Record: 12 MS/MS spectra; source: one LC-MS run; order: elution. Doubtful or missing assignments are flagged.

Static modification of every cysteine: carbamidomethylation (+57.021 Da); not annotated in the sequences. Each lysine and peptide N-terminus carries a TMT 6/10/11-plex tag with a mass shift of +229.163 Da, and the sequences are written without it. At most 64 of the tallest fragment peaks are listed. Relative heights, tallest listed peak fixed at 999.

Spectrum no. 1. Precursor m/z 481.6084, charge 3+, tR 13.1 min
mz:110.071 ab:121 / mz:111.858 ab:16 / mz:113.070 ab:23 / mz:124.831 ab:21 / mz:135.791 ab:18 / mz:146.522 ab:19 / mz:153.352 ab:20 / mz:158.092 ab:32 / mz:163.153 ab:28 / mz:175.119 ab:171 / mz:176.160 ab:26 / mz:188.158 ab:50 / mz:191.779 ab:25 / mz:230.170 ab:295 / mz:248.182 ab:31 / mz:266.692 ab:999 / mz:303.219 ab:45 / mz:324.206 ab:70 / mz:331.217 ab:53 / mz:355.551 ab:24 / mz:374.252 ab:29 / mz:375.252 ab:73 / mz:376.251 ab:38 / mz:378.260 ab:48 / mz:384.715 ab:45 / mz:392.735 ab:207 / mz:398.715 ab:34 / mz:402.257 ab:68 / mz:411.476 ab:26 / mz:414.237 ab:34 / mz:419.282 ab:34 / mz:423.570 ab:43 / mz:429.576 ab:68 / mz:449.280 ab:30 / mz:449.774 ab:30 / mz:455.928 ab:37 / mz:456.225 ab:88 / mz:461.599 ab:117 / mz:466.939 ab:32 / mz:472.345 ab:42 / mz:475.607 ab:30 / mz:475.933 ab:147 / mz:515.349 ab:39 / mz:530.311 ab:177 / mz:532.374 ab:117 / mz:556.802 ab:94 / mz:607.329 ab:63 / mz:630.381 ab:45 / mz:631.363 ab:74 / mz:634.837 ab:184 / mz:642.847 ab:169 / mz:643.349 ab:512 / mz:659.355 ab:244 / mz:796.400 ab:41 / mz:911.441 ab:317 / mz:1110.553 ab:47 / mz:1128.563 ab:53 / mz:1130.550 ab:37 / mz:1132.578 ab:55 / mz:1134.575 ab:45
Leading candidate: TAQEHDKR [firm, 99%]
Elemental formula: C55[13C]8H105N17[15N]2O19; Error: -0.7 ppm; Backbone bonds with an ion: 7 of 7; Measured neutral mass: 1441.803 Da
Peaks accounted for:
- y2^2, 266.692
- b6, 911.441
- cleaved tag, 230.170
- b4, 659.355
- y4^2, 392.735
- b3, 530.311
- y1, 175.119
- precursor-17^3, 475.933
- imm(H), 110.071
- y2, 532.374
- y7^2, 556.802
- b6^2, 456.225
- a4, 631.363
- y3^2, 324.206
- b2, 402.257
- b1, 331.217
- a1, 303.219
- y3-17, 630.381
- y2-17, 515.349
- b5^2, 398.715
- y1-17, 158.092
- precursor-18^3, 475.607

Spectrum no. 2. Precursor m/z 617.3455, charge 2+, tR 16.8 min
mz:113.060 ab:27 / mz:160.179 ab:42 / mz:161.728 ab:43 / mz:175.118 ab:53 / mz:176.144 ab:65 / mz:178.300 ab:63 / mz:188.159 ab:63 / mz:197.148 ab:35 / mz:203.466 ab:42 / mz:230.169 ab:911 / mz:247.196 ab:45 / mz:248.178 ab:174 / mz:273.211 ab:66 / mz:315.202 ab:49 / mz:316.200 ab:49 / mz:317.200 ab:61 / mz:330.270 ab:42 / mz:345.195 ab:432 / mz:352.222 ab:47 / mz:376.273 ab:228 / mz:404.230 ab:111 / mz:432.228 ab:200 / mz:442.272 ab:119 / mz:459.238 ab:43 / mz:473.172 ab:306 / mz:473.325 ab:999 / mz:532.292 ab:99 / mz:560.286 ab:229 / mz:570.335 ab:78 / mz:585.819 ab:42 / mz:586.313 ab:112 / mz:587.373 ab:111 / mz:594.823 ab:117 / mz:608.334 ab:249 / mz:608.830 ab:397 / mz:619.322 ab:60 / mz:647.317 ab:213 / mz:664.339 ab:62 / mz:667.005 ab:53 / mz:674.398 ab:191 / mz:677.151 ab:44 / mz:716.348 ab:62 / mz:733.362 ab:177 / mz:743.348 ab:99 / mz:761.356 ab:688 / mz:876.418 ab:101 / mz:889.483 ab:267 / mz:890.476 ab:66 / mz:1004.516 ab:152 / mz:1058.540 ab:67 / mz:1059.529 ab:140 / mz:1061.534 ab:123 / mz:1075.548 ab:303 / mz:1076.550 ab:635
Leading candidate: DSQSNPK [firm, 99%]
Elemental formula: C46[13C]8H90N12[15N]2O18; Error: -0.2 ppm; Backbone bonds with an ion: 6 of 6; Measured neutral mass: 1232.676 Da
Peaks accounted for:
- y2, 473.325
- cleaved tag, 230.169
- b5, 761.356
- b1, 345.195
- precursor-17^2, 608.830
- y6, 889.483
- precursor-18^2, 608.334
- b3, 560.286
- y1, 376.273
- b4, 647.317
- b2, 432.228
- y4, 674.398
- a5, 733.362
- a2, 404.230
- y3, 587.373
- a3, 532.292
- b5-18, 743.348
- y3-17, 570.335
- a1, 317.200
- a4, 619.322

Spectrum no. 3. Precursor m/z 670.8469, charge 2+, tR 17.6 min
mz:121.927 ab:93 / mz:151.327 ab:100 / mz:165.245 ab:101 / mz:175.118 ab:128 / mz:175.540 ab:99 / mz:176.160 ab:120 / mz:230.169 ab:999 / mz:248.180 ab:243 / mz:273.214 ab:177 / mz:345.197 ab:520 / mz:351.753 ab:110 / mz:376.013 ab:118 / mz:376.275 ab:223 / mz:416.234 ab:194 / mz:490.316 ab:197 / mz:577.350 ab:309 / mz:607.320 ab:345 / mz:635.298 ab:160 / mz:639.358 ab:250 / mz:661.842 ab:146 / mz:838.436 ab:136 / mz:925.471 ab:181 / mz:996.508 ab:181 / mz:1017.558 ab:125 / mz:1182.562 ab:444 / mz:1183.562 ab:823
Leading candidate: DASCTSGGK [firm, 99%]
Elemental formula: C48[13C]8H95N13[15N]2O20S; Error: -1.1 ppm; Backbone bonds with an ion: 6 of 8; Measured neutral mass: 1339.679 Da
Peaks accounted for:
- cleaved tag, 230.169
- b1, 345.197
- y4, 577.350
- y1, 376.275
- y3, 490.316
- b2, 416.234
- y7, 925.471
- y8, 996.508
- precursor-18^2, 661.842
- y6, 838.436

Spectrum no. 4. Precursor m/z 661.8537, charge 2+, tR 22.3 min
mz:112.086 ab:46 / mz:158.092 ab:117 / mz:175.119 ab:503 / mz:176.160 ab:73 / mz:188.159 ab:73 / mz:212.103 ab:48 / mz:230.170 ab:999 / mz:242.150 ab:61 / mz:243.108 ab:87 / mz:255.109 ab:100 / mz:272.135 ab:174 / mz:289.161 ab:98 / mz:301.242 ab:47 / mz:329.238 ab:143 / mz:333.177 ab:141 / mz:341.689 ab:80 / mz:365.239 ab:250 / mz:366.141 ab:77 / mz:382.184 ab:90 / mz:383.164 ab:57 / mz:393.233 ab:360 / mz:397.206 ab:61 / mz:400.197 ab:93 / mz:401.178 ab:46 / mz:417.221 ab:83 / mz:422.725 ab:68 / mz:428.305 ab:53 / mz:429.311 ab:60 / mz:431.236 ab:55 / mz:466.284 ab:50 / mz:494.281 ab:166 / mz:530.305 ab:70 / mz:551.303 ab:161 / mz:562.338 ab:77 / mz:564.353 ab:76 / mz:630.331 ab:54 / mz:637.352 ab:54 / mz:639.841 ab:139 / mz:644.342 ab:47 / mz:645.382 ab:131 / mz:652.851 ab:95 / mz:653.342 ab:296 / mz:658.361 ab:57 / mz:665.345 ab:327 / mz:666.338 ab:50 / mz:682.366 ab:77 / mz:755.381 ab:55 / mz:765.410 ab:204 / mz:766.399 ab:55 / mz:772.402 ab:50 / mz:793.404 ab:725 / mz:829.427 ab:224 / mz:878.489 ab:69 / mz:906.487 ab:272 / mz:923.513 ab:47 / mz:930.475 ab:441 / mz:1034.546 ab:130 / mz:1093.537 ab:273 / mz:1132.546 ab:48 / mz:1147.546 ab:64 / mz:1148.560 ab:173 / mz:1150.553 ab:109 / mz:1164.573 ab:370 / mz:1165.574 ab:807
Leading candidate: YTGNQIQNR [firm, 99%]
Elemental formula: C53[13C]4H92N17[15N]O18; Error: -1.0 ppm; Backbone bonds with an ion: 8 of 8; Measured neutral mass: 1321.693 Da
Peaks accounted for:
- cleaved tag, 230.170
- b5, 793.404
- y1, 175.119
- y8, 930.475
- b1, 393.233
- b4, 665.345
- precursor-17^2, 653.342
- b6, 906.487
- a1, 365.239
- y7, 829.427
- a5, 765.410
- y2-17, 272.135
- b2, 494.281
- b3, 551.303
- b7, 1034.546
- y1-17, 158.092
- y2, 289.161
- precursor-18^2, 652.851
- y3-17, 400.197
- NQ internal, 243.108
- y3, 417.221
- y4, 530.305
- a6, 878.489
- QI internal, 242.150
- y5, 658.361
- y6-17, 755.381
- a4, 637.352
- y6, 772.402
- a2, 466.284
- TGNQ internal, 401.178
- imm(R-17), 112.086

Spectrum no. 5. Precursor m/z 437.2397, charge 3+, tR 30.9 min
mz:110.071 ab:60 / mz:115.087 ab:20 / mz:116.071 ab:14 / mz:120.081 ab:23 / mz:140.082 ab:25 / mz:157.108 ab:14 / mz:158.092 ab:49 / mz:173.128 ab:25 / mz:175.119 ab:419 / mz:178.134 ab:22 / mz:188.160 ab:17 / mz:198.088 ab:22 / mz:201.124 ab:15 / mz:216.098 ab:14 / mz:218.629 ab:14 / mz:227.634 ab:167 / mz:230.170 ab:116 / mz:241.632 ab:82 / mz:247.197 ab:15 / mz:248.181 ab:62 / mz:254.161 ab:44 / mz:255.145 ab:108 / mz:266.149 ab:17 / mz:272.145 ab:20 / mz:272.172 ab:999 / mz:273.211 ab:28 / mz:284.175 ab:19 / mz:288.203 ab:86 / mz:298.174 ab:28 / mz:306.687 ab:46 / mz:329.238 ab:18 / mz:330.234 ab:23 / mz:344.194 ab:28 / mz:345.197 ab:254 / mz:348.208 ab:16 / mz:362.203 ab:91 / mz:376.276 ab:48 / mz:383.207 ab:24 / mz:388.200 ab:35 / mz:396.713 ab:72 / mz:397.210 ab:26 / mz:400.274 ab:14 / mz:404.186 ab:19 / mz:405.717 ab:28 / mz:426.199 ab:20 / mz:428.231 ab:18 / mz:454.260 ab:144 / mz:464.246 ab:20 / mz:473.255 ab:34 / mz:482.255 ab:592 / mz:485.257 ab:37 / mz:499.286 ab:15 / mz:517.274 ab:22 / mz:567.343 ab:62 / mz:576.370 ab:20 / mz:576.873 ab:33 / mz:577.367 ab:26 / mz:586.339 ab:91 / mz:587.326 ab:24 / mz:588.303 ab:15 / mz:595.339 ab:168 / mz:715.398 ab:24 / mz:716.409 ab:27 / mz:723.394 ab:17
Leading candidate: DHLQSLDPR [firm, 99%]
Elemental formula: C53[13C]4H93N16[15N]O18; Error: -1.2 ppm; Backbone bonds with an ion: 7 of 8; Measured neutral mass: 1308.697 Da
Peaks accounted for:
- y2, 272.172
- b2, 482.255
- y1, 175.119
- b1, 345.197
- b3, 595.339
- a2, 454.260
- cleaved tag, 230.170
- y2-17, 255.145
- b4^2, 362.203
- b2^2, 241.632
- b5-18^2, 396.713
- a3, 567.343
- imm(H), 110.071
- y1-17, 158.092
- y2-18, 254.161
- b3^2, 298.174
- b5^2, 405.717
- SL-28 internal, 173.128
- QS-18 internal, 198.088
- b2-18, 464.246
- b4, 723.394
- SL internal, 201.124
- QS internal, 216.098
- y1-18, 157.108

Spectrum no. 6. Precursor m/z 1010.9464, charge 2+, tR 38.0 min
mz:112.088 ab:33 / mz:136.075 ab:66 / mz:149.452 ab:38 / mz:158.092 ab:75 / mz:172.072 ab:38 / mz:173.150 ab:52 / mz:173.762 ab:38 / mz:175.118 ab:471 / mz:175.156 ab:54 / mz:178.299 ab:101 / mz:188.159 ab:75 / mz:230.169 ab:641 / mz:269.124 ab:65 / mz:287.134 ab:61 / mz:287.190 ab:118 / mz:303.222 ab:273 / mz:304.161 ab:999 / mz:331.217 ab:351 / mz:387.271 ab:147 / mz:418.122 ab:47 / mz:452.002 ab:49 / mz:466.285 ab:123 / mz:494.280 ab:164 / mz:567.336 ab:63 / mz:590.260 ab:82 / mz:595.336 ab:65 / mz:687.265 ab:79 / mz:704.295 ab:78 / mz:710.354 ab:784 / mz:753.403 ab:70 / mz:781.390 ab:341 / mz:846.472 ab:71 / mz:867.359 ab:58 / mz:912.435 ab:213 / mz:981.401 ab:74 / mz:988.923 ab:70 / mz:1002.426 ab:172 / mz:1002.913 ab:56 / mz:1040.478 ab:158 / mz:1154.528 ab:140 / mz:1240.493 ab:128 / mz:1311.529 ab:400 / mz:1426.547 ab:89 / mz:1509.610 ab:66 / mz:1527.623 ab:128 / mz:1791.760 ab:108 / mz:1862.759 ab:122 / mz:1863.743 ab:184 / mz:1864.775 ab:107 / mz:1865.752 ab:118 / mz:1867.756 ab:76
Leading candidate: TYTDAMQNYNGNDER [firm, 99%]
Elemental formula: C80[13C]4H126N23[15N]O32S; Error: -0.6 ppm; Backbone bonds with an ion: 12 of 14; Measured neutral mass: 2019.878 Da
Peaks accounted for:
- y2, 304.161
- b4, 710.354
- cleaved tag, 230.169
- y1, 175.118
- y11, 1311.529
- b1, 331.217
- b5, 781.390
- a1, 303.222
- b6, 912.435
- precursor-17^2, 1002.426
- b2, 494.280
- b7, 1040.478
- b8, 1154.528
- y10, 1240.493
- y13, 1527.623
- a2, 466.285
- y12, 1426.547
- y5, 590.260
- y6-17, 687.265
- y6, 704.295
- y1-17, 158.092
- y8, 981.401
- imm(Y), 136.075
- y13-18, 1509.610
- b3, 595.336
- a3, 567.336
- y2-17, 287.134
- y7, 867.359
- NG internal, 172.072
- imm(R-17), 112.088

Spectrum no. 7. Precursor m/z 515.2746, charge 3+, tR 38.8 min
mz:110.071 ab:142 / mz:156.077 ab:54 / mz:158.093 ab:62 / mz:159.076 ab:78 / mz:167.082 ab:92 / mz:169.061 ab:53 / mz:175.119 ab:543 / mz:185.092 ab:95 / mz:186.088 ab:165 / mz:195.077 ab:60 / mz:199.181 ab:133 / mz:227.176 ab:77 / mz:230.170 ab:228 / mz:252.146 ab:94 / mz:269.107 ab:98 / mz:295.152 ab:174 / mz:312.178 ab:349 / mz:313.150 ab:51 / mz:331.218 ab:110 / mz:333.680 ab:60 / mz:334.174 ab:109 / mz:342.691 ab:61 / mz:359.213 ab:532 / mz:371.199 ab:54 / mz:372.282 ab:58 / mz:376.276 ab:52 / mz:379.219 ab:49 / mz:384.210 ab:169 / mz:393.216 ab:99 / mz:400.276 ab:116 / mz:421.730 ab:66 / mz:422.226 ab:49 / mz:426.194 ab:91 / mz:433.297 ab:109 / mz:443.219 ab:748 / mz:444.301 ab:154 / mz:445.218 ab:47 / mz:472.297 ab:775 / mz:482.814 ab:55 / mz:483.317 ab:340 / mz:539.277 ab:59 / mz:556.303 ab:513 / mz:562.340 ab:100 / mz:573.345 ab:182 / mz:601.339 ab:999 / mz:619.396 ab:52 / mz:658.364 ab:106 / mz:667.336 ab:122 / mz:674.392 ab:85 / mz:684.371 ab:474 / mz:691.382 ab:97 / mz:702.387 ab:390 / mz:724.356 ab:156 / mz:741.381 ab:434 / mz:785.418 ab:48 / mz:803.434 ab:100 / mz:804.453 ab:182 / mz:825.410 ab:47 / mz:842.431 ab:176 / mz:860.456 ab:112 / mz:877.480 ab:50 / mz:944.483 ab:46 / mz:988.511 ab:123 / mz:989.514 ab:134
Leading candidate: ELETTGQIMHR [tentative, 55%]; else EIETTGQIMHR [tentative, 40%]
The sequence fits with Ile and with Leu.
Measured neutral mass: 1542.802 Da
Peaks accounted for, assuming the first:
- b3, 601.339
- b2, 472.297
- y3, 443.219
- y1, 175.119
- b1, 359.213
- y4, 556.303
- y6, 741.381
- b4, 702.387
- y2, 312.178
- cleaved tag, 230.170
- a3, 573.345
- y7, 842.431
- y2-17, 295.152
- GQ internal, 186.088
- y6-17, 724.356
- a2, 444.301
- imm(H), 110.071
- b7 13C, 989.514
- b7, 988.511
- y5-17, 667.336
- b6, 860.456
- a1, 331.218
- y5-17^2, 334.174
- b5, 803.434
- MH internal, 269.107
- y3-17, 426.194
- a4, 674.392
- TG internal, 159.076
- y1-17, 158.093
- y4-17, 539.277
- y6^2, 371.199
- b5-18, 785.418
- y7-17, 825.410

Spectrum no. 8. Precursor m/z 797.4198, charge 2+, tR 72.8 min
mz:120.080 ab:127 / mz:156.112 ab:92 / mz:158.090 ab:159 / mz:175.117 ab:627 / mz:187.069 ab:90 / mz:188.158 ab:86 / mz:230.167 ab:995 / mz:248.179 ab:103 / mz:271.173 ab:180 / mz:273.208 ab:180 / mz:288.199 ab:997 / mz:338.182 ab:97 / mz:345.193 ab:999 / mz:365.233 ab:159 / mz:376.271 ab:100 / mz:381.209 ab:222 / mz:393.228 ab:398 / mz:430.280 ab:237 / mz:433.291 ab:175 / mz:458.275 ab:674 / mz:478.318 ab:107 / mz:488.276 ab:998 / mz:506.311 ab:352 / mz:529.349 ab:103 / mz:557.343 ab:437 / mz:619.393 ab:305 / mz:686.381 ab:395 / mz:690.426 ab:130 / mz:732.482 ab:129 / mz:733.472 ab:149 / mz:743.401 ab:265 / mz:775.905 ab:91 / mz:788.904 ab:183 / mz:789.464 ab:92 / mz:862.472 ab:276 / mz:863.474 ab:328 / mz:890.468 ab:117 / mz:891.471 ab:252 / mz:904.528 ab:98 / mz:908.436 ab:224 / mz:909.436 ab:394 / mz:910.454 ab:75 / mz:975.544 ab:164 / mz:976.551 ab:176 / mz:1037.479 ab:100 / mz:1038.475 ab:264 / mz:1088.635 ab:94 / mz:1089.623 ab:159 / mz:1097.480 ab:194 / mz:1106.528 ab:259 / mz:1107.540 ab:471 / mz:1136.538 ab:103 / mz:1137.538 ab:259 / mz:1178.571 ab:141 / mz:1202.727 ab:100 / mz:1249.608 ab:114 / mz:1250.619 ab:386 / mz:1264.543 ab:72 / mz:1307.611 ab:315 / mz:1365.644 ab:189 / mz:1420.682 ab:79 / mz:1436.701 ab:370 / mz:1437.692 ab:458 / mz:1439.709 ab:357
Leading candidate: DLVEGFTDAEIR [firm, 99%]
Elemental formula: C67[13C]4H113N16[15N]O24; Error: +0.1 ppm; Backbone bonds with an ion: 9 of 11; Measured neutral mass: 1592.825 Da
Peaks accounted for:
- b1, 345.193
- y4, 488.276
- y2, 288.199
- cleaved tag, 230.167
- b2, 458.275
- y1, 175.117
- b3, 557.343
- b4, 686.381
- a6, 862.472
- b5, 743.401
- a2, 430.280
- y8, 908.436
- precursor-17^2, 788.904
- y2-17, 271.173
- y1-17, 158.090
- imm(F), 120.080
- b6, 890.468
- y10, 1136.538
- a3, 529.349
- y9, 1037.479
- EG internal, 187.069

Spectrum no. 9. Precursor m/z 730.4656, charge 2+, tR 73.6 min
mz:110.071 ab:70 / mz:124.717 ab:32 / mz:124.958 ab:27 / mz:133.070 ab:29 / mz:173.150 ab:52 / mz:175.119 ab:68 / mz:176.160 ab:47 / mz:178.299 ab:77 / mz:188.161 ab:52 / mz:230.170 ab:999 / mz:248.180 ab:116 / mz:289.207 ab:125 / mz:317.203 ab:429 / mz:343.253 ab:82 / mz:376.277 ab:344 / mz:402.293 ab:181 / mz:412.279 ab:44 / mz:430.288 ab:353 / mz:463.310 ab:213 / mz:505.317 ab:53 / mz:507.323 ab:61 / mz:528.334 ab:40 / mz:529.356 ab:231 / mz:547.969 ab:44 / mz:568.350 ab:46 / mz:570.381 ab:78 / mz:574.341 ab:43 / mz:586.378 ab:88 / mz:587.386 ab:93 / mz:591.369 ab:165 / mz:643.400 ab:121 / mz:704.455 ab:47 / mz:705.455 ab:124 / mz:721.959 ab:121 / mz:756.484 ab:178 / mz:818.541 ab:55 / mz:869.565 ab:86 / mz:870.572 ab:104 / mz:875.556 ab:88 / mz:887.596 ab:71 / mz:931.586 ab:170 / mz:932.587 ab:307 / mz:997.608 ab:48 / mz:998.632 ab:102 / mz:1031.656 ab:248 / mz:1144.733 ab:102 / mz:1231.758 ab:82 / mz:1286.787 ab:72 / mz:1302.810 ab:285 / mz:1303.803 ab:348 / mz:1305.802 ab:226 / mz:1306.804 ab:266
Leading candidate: SIVGGLLQSK [fair, 65%]; else SLVGGLLQSK [speculative, 35%]
The sequence fits with Ile and with Leu.
Measured neutral mass: 1458.917 Da
Peaks accounted for, assuming the first:
- cleaved tag, 230.170
- b1, 317.203
- b2, 430.288
- y1, 376.277
- b3, 529.356
- y2, 463.310
- a2, 402.293
- b6, 756.484
- y7, 931.586
- y3, 591.369
- a1, 289.207
- b5, 643.400
- precursor-17^2, 721.959
- b4, 586.378
- b7, 869.565
- y4, 704.455
- b2-18, 412.279
- y3-17, 574.341

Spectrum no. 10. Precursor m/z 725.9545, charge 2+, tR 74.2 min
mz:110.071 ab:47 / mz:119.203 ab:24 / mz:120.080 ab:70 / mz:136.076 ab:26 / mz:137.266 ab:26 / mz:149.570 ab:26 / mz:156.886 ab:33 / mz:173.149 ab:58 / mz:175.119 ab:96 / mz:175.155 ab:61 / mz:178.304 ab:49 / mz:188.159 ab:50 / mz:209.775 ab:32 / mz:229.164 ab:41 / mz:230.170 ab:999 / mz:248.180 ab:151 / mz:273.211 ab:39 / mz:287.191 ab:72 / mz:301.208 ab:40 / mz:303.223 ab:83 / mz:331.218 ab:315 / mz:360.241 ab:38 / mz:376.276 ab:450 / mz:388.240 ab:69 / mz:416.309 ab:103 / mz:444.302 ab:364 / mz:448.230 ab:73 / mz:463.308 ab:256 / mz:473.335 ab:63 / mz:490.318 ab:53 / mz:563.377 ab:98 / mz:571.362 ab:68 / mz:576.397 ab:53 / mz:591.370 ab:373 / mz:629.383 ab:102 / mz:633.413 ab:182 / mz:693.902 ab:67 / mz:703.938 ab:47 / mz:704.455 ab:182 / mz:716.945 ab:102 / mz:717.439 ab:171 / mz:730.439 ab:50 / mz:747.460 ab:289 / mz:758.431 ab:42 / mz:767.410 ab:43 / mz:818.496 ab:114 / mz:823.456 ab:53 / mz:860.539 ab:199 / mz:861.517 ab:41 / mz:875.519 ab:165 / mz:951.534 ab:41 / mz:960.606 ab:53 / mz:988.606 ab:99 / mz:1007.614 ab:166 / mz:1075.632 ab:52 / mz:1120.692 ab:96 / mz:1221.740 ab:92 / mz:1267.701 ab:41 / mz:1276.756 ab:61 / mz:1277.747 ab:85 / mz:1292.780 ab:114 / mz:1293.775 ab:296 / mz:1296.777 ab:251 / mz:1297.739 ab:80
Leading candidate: TLFINGISK [firm, 99%]
Elemental formula: C62[13C]8H117N13[15N]2O17; Error: -1.1 ppm; Backbone bonds with an ion: 8 of 8; Measured neutral mass: 1449.894 Da
Peaks accounted for:
- cleaved tag, 230.170
- y1, 376.276
- b3, 591.370
- b2, 444.302
- b1, 331.218
- y5, 747.460
- y2, 463.308
- y6, 860.539
- y4, 633.413
- b4, 704.455
- precursor-17^2, 717.439
- y7, 1007.614
- b6, 875.519
- b5, 818.496
- a2, 416.309
- precursor-18^2, 716.945
- b7, 988.606
- a3, 563.377
- y8, 1120.692
- a1, 303.223
- imm(F), 120.080
- a7, 960.606
- y3, 576.397
- b8, 1075.632

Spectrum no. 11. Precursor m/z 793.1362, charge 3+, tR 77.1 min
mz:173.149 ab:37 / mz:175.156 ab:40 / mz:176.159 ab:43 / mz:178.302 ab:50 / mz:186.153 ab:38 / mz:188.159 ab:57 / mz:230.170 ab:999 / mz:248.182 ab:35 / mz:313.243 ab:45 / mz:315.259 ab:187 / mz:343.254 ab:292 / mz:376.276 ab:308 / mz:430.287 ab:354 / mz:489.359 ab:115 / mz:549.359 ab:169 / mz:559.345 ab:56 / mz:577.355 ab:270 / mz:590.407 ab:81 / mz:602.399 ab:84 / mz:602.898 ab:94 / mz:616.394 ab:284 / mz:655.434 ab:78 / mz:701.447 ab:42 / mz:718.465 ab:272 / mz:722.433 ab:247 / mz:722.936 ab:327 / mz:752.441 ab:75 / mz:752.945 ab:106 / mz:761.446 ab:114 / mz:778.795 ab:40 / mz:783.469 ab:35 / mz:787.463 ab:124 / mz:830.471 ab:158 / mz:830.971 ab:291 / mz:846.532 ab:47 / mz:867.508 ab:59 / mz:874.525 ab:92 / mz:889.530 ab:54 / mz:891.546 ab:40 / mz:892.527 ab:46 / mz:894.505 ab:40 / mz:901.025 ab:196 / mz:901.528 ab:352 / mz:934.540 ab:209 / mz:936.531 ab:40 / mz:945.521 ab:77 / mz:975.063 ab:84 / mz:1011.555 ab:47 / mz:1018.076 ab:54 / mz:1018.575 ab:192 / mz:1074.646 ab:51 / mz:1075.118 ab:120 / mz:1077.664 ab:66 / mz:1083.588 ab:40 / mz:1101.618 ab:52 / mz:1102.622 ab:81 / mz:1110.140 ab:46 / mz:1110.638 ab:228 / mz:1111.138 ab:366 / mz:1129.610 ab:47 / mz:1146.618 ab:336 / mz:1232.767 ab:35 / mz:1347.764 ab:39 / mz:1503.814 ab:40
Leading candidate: LSFPSIKPDTDQTLK [firm, 99%]
Elemental formula: C100[13C]12H184N21[15N]3O31; Error: -0.2 ppm; Backbone bonds with an ion: 11 of 14; Measured neutral mass: 2376.387 Da
Peaks accounted for:
- cleaved tag, 230.170
- b2, 430.287
- y12^2 13C, 901.528
- y8, 1146.618
- b9^2 13C, 722.936
- y1, 376.276
- b1, 343.254
- b11^2 13C, 830.971
- b7^2, 616.394
- y4, 718.465
- b3, 577.355
- b9^2, 722.433
- y6, 934.540
- y12^2, 901.025
- a1, 315.259
- a3, 549.359
- b11^2, 830.471
- precursor-17^3, 787.463
- y2, 489.359
- b5, 761.446
- y9^2 13C, 752.945
- b6, 874.525
- y3, 590.407
- PSIK internal, 655.434
- y9^2, 752.441
- PSIKPD internal, 867.508
- b3-18, 559.345
- y14^2, 1018.076
- a6, 846.532
- b12^2, 894.505

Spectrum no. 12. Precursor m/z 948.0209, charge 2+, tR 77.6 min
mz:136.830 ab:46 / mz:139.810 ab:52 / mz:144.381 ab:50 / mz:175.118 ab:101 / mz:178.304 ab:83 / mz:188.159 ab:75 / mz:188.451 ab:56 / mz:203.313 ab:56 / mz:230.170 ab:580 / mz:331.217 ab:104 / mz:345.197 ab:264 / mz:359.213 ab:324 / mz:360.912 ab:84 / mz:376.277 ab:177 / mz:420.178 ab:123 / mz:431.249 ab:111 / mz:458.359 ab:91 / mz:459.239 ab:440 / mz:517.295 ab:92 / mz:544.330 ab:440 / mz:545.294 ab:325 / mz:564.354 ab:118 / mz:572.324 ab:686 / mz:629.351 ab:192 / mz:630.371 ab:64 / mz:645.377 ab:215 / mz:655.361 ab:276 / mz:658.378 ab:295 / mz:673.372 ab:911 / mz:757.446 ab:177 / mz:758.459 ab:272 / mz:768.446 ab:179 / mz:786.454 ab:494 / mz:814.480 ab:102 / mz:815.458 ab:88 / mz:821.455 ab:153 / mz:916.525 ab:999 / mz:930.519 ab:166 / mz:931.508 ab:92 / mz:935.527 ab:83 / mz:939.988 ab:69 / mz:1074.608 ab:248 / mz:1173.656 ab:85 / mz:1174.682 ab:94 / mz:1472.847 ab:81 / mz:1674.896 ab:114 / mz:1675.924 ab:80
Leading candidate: EWLVGM(ox)LGAESTK [firm, 99%]
Elemental formula: C79[13C]8H141N17[15N]2O25S; Error: -0.2 ppm; Backbone bonds with an ion: 7 of 12; Measured neutral mass: 1894.027 Da
Peaks accounted for:
- y7-18, 916.525
- cleaved tag, 230.170
- b2, 545.294
- b1, 359.213
- b3, 658.378
- y9-64, 1074.608
- b4, 757.446
- y1, 376.277
- y6, 821.455
- y3, 564.354
- a1, 331.217
- a2, 517.295

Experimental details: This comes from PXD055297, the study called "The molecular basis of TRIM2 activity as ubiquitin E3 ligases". The study covers Homo sapiens and Mus musculus. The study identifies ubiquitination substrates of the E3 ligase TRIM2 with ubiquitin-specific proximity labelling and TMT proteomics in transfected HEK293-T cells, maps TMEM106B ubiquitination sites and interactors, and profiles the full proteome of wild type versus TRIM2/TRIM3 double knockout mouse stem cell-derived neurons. Enzyme: trypsin. Fragmentation | HCD.